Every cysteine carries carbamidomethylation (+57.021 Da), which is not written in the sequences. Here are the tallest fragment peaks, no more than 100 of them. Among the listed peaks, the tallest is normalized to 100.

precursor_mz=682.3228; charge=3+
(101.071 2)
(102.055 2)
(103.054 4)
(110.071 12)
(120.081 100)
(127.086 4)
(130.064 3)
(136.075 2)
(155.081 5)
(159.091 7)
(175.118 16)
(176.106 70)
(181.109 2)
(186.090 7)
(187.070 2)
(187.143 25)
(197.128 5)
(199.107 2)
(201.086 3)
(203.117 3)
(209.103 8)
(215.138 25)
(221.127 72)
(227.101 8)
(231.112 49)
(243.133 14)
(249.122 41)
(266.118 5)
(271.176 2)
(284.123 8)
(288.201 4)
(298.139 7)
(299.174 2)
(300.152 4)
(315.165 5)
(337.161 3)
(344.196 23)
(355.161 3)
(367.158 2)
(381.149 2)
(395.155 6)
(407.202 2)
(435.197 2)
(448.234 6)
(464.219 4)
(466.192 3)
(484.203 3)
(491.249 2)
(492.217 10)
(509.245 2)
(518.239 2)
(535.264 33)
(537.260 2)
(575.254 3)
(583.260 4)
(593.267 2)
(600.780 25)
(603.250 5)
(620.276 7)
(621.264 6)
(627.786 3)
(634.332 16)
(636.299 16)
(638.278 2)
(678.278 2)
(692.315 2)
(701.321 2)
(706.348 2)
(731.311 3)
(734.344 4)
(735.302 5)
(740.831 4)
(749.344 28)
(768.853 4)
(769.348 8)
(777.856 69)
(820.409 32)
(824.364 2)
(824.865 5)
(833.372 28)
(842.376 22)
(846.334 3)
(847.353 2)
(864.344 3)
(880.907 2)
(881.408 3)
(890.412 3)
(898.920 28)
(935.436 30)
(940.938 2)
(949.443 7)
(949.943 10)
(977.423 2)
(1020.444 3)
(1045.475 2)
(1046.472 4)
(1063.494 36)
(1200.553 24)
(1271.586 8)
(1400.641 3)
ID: FTLEGPEAHQDWVSCIR
How sure: very high
Formula: C90H133N25O28S; Calculated mass: 2043.9473 Da; Error: -0.3 ppm; Bonds covered: 16 of 16; Protein: Small ribosomal subunit protein RACK1 (gpbB, P46800); Position in protein: 147-163; Order taken from the database: none
Interpreted peaks: 120.081 immonium F; 221.127 a2; 777.856 y13++; 231.112 b2-H2O; 249.122 b2; 1063.494 y8; 535.264 y4; 820.409 y6; 935.436 y7; 833.372 y14-H2O++; 749.344 y12++; 898.920 y15++; 187.143 internal TL-CO; 215.138 internal TL; 600.780 y9++; 1200.553 y9; 344.196 b3-H2O; 842.376 y14++; 636.299 y10++; 634.332 y5; 175.118 y1; 243.133 internal LE; 110.071 immonium H; 949.943 y16++ isotope; 769.348 y13-NH3++; 284.123 internal EGP; 227.101 internal PE; 209.103 internal AH; 1271.586 y10; 298.139 internal PEA; 949.443 y16++; 159.091 immonium W; 448.234 y3; 197.128 internal TL-H2O; 155.081 internal GP; 1046.472 y8-NH3; 127.086 internal GP-CO; 768.853 y13-H2O++; 288.201 y2; 300.152 internal LEG; 740.831 y12-NH3++; 355.161 internal GPEA; 890.412 y15-NH3++; 337.161 internal AHQ; 1400.641 y11; 627.786 y10-NH3++; 201.086 internal EA; 435.197 internal PEAH; 271.176 y2-NH3; 381.149 internal HQD; 940.938 y16-NH3++; 518.239 y4-NH3; 199.107 internal PE-CO; 181.109 internal AH-CO; 102.055 immonium E; 1045.475 y8-H2O; 101.071 immonium Q; 187.070 internal EG; 678.278 internal PEAHQD; 491.249 b4

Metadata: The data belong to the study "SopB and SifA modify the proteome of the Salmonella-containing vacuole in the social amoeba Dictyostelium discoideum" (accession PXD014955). Organisms in this study: Dictyostelium discoideum and Salmonella enterica subsp. enterica serovar Typhimurium str. 14028S. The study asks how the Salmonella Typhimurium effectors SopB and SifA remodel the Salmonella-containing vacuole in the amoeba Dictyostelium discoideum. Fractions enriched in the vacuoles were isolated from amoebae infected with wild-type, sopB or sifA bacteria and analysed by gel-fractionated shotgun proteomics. The sample: fraction: gel slice 7. Peptides were generated by digestion with trypsin. MS instrument: Q Exactive | fragmentation: HCD.